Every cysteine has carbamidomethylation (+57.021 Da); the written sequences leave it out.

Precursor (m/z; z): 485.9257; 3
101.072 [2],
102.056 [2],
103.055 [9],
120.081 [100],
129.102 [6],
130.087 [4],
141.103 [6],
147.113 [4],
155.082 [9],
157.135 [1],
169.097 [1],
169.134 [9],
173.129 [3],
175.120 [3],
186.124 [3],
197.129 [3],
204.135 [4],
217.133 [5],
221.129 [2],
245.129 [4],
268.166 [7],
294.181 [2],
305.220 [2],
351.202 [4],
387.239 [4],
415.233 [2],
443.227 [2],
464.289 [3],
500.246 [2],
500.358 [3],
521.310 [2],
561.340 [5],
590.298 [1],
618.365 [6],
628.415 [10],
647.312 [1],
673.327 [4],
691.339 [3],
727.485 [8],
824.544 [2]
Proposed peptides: unknown

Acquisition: Species of origin: Cupriavidus necator H16. Conditions of this sample: strain: Re2058/pCB113 (derived from H16); material: promoter pull-down eluate from crude protein extract; medium: mineral salts medium with canola oil and urea; treatment: promoter DNA pull-down. Peptides were produced with trypsin as the protease. Spectrometer: Q Exactive HF. Fragments with a clear isotope pattern were recalculated as singly charged ions.